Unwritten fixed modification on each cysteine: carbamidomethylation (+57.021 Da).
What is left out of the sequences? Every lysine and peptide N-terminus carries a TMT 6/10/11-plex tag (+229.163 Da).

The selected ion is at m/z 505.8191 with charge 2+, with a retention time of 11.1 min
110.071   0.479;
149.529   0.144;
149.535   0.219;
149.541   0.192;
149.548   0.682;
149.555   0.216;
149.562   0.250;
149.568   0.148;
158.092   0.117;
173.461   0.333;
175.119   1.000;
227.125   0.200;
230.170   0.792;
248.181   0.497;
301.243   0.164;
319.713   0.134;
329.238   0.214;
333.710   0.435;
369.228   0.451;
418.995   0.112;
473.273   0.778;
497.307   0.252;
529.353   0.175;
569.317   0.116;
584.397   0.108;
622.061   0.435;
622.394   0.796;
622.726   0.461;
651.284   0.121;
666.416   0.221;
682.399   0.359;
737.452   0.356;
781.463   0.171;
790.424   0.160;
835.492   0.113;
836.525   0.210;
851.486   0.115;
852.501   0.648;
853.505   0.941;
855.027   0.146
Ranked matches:
- VISHAVR	99%
PTMs: only the fixed ones | Elemental formula: C42[13C]4H80N13[15N]O11 | Precursor mass error: +0.1 ppm | Backbone bonds with an ion: 6 of 6 | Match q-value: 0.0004 | Precursor neutral mass: 1009.624 Da
Annotation:
110.071   0.479 (H immonium);
149.529   0.144 (?);
149.535   0.219 (?);
149.541   0.192 (?);
149.548   0.682 (?);
149.555   0.216 (?);
149.562   0.250 (?);
149.568   0.148 (?);
158.092   0.117 (y(1)-NH3);
173.461   0.333 (?);
175.119   1.000 (y(1));
227.125   0.200 (?);
230.170   0.792 (tag ion);
248.181   0.497 (?);
301.243   0.164 (a(1));
319.713   0.134 (?);
329.238   0.214 (b(1));
333.710   0.435 (b(4)++);
369.228   0.451 (b(5)++);
418.995   0.112 (?);
473.273   0.778 (?);
497.307   0.252 (precursor-NH3++);
529.353   0.175 (b(3));
569.317   0.116 (y(5));
584.397   0.108 (?);
622.061   0.435 (?);
622.394   0.796 (?);
622.726   0.461 (?);
651.284   0.121 (?);
666.416   0.221 (b(4));
682.399   0.359 (y(6));
737.452   0.356 (b(5));
781.463   0.171 (?);
790.424   0.160 (?);
835.492   0.113 (?);
836.525   0.210 (b(6));
851.486   0.115 (?);
852.501   0.648 (?);
853.505   0.941 (?);
855.027   0.146 (?)

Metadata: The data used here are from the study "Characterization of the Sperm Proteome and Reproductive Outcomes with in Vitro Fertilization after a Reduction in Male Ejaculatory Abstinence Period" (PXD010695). The sample was obtained from Homo sapiens. Sample details: material: sperm from semen; clinical group: normal. The proteins underwent trypsin digestion. Note that the data were acquired on Orbitrap Fusion with HCD fragmentation.